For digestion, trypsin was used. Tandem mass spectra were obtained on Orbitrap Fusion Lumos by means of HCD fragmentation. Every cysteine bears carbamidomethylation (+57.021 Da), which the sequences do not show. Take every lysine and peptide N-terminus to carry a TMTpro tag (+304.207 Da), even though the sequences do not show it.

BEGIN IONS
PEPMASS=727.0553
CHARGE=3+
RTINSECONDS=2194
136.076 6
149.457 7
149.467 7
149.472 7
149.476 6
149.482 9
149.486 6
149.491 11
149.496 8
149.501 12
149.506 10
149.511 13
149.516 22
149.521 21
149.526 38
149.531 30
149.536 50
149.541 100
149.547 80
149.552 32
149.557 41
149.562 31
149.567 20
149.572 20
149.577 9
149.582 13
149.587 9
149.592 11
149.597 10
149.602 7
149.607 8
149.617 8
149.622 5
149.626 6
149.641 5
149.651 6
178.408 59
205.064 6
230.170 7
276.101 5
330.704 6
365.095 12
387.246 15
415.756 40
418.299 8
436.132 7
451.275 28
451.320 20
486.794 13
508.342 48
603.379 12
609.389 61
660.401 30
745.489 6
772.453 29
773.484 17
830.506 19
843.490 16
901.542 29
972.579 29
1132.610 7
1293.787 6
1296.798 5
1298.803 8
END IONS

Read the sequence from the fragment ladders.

Precursor at m/z 727.0553 and 3+, hence neutral mass 2178.144 Da.

y series, C-terminal end first, starting from the mass of water plus a proton (19.018):
y1 451.320: +432.302 = K(+304.21)
y2 508.342: +57.022 = G
y3 609.389: +101.047 = T
y4 772.453: +163.064 = Y
y5 843.490: +71.037 = A
Difference between MH+ and the last y ion: 1335.66 = a gap, not read here

b series, read from the N-terminus, starting from a proton (1.007):
b1 418.299: +417.292 = L/I with the terminal +304.21
b3 603.379: +185.080 = a gap that could be A + N, or G + Q
b4 660.401: +57.022 = G
b5 773.484: +113.083 = L/I
b6 830.506: +57.022 = G
b7 901.542: +71.036 = A
b8 972.579: +71.037 = A
b9 1132.610: +160.031 = C(+57.02)

Across the two ladders, b 1132.610 to the complement of y 843.490: 204.06 = a gap that could be G + M(+15.99)

So far the sequence reads L[185.080 Da]GLGAAC[204.06 Da]AYTGK, with masses in place of the unread parts. Any L could be I.

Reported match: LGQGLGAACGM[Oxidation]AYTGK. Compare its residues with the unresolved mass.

The gap of 185.080 is GQ, calculated 185.080.
The gap of 204.06 is GM[Oxidation], calculated 204.057.
Its calculated mass is 2178.142 Da, and the precursor gives 2178.144.

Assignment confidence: near certain
Annotation: 136.076 imm(Y), 276.101 GM[Oxidation]A internal, 365.095 CGM[Oxidation] internal, 418.299 b1+, 436.132 ACGM[Oxidation] internal, 451.320 y1+, 508.342 y2+, 603.379 b3+, 609.389 y3+, 660.401 b4+, 745.489 a5+, 772.453 y4+, 773.484 b5+, 830.506 b6+, 843.490 y5+, 901.542 b7+, 972.579 b8+, 1132.610 b9+